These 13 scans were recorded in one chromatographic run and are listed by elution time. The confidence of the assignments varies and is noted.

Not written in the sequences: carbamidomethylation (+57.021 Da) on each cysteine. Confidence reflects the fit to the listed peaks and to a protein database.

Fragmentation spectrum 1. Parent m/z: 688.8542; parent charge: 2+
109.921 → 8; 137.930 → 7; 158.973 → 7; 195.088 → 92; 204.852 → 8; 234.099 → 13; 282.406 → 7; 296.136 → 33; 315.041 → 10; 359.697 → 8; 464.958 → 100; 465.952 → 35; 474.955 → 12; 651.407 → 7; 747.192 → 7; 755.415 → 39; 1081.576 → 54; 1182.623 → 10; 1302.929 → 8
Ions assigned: 755.415: y7, 1081.576: y10 +PTQ, 1182.623: y11 +T, 195.088: b2 +GH, 296.136: b3 +T
Sequence: GHTPTQPGALNQR
Confidence in the match: 0.85
Other possibilities: none close

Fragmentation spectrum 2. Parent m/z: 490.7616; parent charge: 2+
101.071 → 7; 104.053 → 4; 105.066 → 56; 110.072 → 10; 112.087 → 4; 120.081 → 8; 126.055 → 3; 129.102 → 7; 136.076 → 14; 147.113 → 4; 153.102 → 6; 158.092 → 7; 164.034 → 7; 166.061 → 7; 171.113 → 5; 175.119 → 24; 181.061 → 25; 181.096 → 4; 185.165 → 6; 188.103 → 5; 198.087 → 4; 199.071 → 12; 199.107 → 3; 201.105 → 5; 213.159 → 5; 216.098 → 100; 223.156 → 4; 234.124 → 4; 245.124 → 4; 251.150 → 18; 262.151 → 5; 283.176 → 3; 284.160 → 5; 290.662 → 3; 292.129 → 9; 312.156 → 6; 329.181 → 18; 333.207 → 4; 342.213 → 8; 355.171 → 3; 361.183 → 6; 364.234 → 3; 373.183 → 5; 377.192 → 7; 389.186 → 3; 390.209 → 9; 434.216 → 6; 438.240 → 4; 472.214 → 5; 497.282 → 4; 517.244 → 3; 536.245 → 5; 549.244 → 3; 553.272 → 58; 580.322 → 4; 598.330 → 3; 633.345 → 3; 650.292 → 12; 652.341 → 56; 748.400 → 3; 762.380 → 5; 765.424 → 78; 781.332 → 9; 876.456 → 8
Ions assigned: 175.119: y1 +R, 262.151: y2 +S, 390.209: y3 +Q, 553.272: y4 +Y, 652.341: y5 +V, 765.424: y6 +L, 216.098: b2 +SQ, 329.181: b3 +L, 158.092: y1-17, 245.124: y2-17, 373.183: y3-17, 536.245: y4-17, 748.400: y6-17, 876.456: y7-17, 438.240: y7-18^2, 198.087: b2-18, 199.071: b2-17, 312.156: b3-17, 188.103: a2, 185.165: internal LV-28, 213.159: internal LV, 292.129: internal YQ, 101.071: immonium Q, 112.087: immonium R-17, 136.076: immonium Y
Sequence: SQLVYQSR
Confidence in the match: 0.95
Other possibilities: none close

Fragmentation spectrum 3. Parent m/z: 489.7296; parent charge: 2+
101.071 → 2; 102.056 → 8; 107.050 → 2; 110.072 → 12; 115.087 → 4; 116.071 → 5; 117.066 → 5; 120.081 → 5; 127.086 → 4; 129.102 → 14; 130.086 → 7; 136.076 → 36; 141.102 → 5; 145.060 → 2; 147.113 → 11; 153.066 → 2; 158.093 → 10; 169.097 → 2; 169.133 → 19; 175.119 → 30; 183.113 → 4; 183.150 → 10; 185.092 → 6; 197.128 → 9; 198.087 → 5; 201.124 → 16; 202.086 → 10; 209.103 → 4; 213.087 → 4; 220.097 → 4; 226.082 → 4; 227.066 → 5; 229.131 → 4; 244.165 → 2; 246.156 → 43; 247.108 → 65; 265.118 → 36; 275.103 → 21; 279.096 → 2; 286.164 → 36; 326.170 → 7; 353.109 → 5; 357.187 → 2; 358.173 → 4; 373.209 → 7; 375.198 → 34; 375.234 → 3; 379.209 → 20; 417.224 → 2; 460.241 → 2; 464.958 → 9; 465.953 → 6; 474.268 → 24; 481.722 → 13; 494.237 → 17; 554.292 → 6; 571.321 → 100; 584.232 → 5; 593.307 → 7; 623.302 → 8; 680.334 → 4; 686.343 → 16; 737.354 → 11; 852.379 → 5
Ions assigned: 175.119: y1 +R, 246.156: y2 +A, 375.198: y3 +E, 474.268: y4 +V, 571.321: y5 +P, 286.164: y5^2, 686.343: y6 +D, 158.093: y1-17, 229.131: y2-17, 357.187: y3-18, 358.173: y3-17, 554.292: y5-17, 275.103: b2-18, 102.056: a1, 265.118: a2, 169.133: internal PV-28, 185.092: internal DP-28, 197.128: internal PV, 213.087: internal DP, 279.096: internal YD, 326.170: internal PVE, 136.076: immonium Y
Sequence: EYDPVEAR
Confidence in the match: 0.98
Other possibilities: none close
Another precursor seems to contribute: QDGSVDFGR, 2+, precursor 490.73. Ions: 379.209: y3, 494.237: y4, 593.307: y5, 680.334: y6, 737.354: y7, 852.379: y8

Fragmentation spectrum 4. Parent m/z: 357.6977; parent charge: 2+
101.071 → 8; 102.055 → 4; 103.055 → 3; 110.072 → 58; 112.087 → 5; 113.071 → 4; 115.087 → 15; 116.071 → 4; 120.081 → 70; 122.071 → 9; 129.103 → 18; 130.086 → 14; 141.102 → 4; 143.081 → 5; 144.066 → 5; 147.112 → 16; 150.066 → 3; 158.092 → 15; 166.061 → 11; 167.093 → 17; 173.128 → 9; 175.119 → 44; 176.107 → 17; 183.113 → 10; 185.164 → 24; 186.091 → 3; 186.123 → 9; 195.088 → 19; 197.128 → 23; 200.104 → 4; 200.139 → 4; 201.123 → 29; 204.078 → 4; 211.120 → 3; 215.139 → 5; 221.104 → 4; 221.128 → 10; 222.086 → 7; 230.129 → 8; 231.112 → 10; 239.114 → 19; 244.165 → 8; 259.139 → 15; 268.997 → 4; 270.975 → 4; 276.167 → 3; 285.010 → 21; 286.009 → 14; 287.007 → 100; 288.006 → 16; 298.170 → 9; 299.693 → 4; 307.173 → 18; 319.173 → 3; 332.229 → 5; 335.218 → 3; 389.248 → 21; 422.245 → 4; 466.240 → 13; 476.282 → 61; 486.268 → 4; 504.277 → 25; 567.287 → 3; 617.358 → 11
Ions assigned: no assignments
Sequence: unidentified

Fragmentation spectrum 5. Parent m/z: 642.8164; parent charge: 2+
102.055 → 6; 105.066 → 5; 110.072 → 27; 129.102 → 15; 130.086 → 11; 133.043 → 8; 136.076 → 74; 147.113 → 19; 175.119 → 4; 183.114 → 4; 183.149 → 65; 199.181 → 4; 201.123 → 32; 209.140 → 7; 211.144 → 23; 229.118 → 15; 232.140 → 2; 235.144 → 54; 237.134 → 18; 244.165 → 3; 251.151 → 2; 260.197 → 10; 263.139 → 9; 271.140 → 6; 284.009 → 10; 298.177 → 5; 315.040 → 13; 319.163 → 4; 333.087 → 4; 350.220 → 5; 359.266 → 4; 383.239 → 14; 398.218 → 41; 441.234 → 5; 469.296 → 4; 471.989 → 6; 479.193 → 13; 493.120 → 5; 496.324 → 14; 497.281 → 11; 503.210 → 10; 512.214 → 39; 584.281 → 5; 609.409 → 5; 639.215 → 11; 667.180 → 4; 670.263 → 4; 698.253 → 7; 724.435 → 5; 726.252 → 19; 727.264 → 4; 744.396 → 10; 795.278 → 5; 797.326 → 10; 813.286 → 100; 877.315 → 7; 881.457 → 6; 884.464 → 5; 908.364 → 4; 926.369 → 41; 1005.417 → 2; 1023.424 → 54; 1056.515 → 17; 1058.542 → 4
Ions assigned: 147.113: y1 +K, 359.266: y3 +LV, 496.324: y4 +H, 201.123: b2 +LS, 926.369: b8, 129.102: y1-18, 130.086: y1-17, 183.114: b2-18, 908.364: b8-18, 102.055: immonium E, 110.072: immonium H, 133.043: immonium C(cam)
Sequence: LSSPCEDHLVK
Confidence in the match: 0.35
Other possibilities: none close

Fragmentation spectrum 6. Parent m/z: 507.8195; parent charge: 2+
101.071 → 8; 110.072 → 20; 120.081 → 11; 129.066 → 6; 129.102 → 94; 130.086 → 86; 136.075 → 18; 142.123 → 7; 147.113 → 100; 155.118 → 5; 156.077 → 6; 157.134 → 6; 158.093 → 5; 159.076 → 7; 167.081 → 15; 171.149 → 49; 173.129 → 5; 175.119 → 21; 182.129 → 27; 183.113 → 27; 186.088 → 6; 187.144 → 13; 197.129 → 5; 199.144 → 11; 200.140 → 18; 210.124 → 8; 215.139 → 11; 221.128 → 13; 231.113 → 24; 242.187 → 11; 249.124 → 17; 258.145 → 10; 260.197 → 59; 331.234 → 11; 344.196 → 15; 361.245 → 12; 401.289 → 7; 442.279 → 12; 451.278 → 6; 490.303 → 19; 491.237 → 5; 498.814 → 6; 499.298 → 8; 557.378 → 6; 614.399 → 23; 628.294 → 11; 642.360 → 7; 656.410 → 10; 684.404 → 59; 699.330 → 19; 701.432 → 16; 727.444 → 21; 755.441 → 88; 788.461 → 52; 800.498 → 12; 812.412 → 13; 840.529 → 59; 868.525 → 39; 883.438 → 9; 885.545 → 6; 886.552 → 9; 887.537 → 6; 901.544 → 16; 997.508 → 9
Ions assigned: 147.113: y1 +K, 260.197: y2 +L, 331.234: y3 +A, 800.498: y7, 901.544: y8 +T, 451.278: y8^2, 215.139: b2 +LT, 442.279: b4 +AR, 684.404: b6 +LE, 755.441: b7 +A, 868.525: b8 +L, 129.102: y1-18, 130.086: y1-17, 242.187: y2-18, 197.129: b2-18, 187.144: a2, 656.410: a6, 727.444: a7, 840.529: a8, 498.814: prec-18^2
Sequence: LTARLEALK
Confidence in the match: 0.90
Other possibilities: none close
Another precursor seems to contribute: QVSSGGVLLR, 2+, precursor 508.30. Ions: 175.119: y1, 401.289: y3, 557.378: y5, 614.399: y6, 701.432: y7, 788.461: y8, 887.537: y9

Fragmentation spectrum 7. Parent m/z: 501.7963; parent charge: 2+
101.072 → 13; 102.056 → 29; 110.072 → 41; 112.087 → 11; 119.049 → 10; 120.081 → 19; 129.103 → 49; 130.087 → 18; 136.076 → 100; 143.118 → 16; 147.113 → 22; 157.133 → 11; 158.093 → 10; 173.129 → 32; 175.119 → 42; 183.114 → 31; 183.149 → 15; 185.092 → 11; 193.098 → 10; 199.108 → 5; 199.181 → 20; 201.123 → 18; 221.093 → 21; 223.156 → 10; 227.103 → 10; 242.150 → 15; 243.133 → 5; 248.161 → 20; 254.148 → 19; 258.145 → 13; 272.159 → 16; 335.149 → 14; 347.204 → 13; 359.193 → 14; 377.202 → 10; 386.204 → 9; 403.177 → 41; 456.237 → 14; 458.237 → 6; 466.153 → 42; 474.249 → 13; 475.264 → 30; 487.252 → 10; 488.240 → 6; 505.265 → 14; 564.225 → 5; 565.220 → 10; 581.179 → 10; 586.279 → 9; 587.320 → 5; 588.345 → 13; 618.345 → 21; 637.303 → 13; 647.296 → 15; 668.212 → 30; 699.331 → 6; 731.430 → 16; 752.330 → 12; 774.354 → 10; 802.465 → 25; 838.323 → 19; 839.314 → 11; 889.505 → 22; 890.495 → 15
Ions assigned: 147.113: y1 +K, 248.161: y2 +T, 377.202: y3 +E, 505.265: y4 +Q, 618.345: y5 +L, 731.430: y6 +L, 802.465: y7 +A, 889.505: y8 +S, 201.123: b2 +LS, 272.159: b3 +A, 129.103: y1-18, 130.087: y1-17, 359.193: y3-18, 487.252: y4-18, 488.240: y4-17, 183.114: b2-18, 254.148: b3-18, 173.129: a2, 101.072: immonium Q, 102.056: immonium E
Sequence: LSALLQETK
Confidence in the match: 0.99
Other possibilities: none close

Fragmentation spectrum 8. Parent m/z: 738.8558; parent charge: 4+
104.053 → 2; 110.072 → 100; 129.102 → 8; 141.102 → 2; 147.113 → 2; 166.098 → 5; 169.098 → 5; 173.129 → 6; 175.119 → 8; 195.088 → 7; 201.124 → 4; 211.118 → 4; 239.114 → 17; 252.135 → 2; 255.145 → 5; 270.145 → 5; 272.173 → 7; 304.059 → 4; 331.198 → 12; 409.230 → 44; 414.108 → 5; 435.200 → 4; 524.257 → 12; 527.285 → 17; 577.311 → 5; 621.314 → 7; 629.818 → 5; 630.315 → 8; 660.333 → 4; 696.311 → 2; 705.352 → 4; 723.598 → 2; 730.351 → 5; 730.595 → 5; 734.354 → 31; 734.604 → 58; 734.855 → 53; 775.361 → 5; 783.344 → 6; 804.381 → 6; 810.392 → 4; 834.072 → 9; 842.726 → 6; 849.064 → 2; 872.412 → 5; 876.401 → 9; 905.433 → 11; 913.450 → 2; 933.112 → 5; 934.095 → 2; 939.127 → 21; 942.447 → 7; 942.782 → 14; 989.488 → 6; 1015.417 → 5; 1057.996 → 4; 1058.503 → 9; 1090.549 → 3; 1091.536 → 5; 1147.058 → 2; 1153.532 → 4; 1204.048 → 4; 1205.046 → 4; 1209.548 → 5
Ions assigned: 175.119: y1 +R, 272.173: y2 +P, 409.230: y3 +H, 524.257: y4 +D, 696.311: y6 +GD, 783.344: y7 +S, 1015.417: y9 +TM, 1057.996: y19^2, 834.072: y22^3 +QTR, 872.412: y23^3 +D, 905.433: y24^3 +V, 939.127: y25^3 +T, 239.114: b2 +HT, 810.392: b22^3, 255.145: y2-17, 1209.548: y11-18, 435.200: b4-18, 804.381: b14-17^2, 211.118: a2, 734.354: prec-18^4, 734.604: prec-17^4, 173.129: internal TV-28, 201.124: internal TV, 104.053: immonium M, 110.072: immonium H, 734.855: prec-17^4 M+1, 1058.503: y19^2 M+1
Sequence: HTVDQTRPGAFERETVITMSGDDHPR
Confidence in the match: 0.90
Other possibilities: none close

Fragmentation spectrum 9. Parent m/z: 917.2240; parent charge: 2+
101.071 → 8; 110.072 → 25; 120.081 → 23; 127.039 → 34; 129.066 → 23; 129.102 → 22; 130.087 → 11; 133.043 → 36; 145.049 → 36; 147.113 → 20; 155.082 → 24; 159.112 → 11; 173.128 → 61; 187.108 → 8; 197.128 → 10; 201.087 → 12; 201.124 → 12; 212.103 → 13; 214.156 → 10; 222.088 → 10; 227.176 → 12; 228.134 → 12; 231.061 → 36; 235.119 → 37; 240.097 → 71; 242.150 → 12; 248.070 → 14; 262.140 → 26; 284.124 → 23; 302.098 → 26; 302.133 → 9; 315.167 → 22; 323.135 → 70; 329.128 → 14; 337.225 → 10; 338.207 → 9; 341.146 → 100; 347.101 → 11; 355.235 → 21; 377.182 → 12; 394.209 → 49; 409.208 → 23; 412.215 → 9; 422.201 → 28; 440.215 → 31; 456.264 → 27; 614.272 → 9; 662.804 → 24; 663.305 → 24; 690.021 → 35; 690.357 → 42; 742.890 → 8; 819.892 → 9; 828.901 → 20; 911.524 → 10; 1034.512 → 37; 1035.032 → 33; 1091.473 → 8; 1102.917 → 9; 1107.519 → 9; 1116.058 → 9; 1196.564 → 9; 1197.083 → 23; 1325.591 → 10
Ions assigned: no assignments
Sequence: unidentified

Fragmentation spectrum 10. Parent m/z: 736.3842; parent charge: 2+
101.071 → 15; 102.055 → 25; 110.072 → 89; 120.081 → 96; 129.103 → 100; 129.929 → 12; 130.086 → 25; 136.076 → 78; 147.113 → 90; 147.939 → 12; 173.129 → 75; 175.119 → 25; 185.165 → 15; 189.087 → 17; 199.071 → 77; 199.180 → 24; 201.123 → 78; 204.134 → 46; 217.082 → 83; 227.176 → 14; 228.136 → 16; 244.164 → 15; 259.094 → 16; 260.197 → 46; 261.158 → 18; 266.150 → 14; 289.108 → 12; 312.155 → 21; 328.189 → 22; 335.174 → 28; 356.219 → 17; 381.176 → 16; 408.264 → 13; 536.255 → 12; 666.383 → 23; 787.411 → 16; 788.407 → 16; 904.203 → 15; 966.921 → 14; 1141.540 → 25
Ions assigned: no assignments
Sequence: no reliable match

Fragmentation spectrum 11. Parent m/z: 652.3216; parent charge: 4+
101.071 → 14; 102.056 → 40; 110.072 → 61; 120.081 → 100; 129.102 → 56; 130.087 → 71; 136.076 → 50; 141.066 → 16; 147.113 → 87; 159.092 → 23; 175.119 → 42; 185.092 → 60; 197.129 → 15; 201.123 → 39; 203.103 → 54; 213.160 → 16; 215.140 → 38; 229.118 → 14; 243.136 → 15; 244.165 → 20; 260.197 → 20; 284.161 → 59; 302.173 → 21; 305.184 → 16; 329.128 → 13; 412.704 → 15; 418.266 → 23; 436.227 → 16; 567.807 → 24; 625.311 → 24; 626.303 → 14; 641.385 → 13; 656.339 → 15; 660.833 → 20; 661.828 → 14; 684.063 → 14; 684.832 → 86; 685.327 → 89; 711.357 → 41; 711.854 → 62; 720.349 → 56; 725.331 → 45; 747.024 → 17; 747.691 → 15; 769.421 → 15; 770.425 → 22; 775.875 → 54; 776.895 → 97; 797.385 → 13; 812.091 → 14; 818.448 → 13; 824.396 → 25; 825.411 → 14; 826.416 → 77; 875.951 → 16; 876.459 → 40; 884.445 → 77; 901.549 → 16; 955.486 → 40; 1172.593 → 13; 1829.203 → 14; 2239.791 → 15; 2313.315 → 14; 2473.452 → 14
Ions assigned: 147.113: y1 +K, 260.197: y2 +L, 567.807: y10^2, 625.311: y11^2 +D, 660.833: y12^2 +A, 711.357: y13^2 +T, 775.875: y14^2 +E, 769.421: b6, 884.445: b7 +D, 955.486: b8 +A, 129.102: y1-18, 130.087: y1-17, 101.071: immonium Q, 102.056: immonium E, 711.854: y13^2 M+1
Sequence: LQRELEDATETADAMNREVSSLK
Confidence in the match: 0.90
Other possibilities: none close

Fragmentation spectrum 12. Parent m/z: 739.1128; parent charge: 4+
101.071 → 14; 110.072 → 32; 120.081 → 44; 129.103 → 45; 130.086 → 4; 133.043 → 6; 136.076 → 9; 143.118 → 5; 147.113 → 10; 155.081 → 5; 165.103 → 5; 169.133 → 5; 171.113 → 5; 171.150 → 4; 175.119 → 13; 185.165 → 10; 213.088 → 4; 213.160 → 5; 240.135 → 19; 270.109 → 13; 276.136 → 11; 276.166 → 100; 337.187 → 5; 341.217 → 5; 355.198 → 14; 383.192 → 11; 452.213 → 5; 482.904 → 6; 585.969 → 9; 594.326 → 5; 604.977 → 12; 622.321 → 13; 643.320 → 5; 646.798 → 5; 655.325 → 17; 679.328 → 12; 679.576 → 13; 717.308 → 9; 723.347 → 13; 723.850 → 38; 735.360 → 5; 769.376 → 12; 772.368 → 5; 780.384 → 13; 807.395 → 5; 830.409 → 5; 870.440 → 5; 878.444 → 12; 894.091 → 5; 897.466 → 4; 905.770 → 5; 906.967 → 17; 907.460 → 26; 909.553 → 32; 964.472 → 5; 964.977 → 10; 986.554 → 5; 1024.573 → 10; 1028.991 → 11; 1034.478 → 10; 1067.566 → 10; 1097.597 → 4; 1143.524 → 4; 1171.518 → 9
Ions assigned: 175.119: y1 +R, 276.166: y2 +T, 655.325: y11^2, 723.850: y12^2 +H, 482.904: y12^3, 780.384: y13^2 +I, 878.444: y15^2 +PV, 585.969: y15^3, 906.967: y16^2 +G, 604.977: y16^3, 964.472: y17^2 +D, 643.320: y17^3, 1028.991: y18^2 +E, 679.328: y24^4, 240.135: b2 +[-17.0265]-QK, 337.187: b3 +P, 452.213: b4 +D, 622.321: b6 +GI, 646.798: y11-17^2, 594.326: a6, 143.118: internal GI-28, 155.081: internal GP, 171.113: internal GI, 185.165: internal VI-28, 213.088: internal PD, 213.160: internal VI, 270.109: internal PDG, 276.136: internal FQ, 383.192: internal PDGI, 101.071: immonium Q, 110.072: immonium H, 120.081: immonium F, 679.576: y24^4 M+1, 907.460: y16^2 M+1, 964.977: y17^2 M+1
Sequence: [-17.0265]-QKPDGIFQEDGPVIHQEMIGGFRDTR
Confidence in the match: 0.99
Other possibilities: none close

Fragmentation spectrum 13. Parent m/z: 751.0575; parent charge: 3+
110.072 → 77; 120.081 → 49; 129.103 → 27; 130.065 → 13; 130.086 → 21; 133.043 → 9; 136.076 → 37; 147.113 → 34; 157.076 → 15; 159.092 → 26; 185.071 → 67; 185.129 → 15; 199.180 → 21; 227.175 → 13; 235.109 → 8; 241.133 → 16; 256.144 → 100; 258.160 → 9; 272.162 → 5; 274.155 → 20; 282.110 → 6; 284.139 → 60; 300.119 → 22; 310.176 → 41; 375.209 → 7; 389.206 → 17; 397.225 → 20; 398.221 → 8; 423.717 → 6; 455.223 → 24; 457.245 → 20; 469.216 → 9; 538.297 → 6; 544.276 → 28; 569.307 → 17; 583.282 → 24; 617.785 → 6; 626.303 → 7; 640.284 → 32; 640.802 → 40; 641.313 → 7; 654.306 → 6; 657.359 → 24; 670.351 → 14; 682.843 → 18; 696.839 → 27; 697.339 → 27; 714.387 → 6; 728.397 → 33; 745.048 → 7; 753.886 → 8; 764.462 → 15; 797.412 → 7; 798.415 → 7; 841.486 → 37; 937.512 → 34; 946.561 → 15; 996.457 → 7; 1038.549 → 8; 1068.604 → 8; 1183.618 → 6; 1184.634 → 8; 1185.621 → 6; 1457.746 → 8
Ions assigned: no assignments
Sequence: none found

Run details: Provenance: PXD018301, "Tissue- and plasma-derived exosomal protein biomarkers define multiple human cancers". Species listed for the study: Homo sapiens and Mus musculus. The study profiles the proteome of exosomes and exomeres from cancer cell lines, tissue explants, plasma and other bodily fluids to find pan-exosome markers and cancer-specific exosomal protein biomarkers. The sample was digested using trypsin. Fragment ions were generated by HCD.